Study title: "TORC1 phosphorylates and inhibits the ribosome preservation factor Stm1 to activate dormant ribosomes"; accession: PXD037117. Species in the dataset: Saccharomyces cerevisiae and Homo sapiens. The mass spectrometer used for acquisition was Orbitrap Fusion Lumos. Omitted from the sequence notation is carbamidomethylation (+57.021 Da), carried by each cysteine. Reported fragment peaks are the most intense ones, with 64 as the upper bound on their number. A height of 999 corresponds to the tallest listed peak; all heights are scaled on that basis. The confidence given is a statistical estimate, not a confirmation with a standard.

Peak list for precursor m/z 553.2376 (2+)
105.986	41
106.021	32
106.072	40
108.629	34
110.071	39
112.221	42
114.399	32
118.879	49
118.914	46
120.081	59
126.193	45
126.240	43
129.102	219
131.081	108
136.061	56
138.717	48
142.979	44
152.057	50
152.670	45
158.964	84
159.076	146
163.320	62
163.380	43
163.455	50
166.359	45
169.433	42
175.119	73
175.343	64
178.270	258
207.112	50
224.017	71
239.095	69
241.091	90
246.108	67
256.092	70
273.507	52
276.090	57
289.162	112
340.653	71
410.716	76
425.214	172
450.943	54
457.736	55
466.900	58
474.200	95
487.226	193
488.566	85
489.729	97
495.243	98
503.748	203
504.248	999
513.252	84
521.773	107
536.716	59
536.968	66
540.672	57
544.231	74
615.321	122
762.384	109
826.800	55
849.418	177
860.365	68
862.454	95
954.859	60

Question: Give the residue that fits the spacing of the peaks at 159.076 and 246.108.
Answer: That is a gap of 87.032, so it matches serine (S) (residue mass 87.032).

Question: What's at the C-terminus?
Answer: Arginine, i.e. R.

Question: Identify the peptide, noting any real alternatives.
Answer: SASFKS(ph)ENR, probability 99%

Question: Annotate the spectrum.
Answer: {"120.081": "immonium F", "131.081": "a2", "159.076": "b2", "175.119": "y1", "246.108": "b3", "289.162": "y2", "425.214": "y7-H3PO4++", "474.200": "y7++", "487.226": "y4-H3PO4", "504.248": "parent-H3PO4++", "544.231": "parent-H2O++", "615.321": "y5-H3PO4", "762.384": "y6-H3PO4", "849.418": "y7-H3PO4", "860.365": "y6"}

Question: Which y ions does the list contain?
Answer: y1, y2, y6 and y7.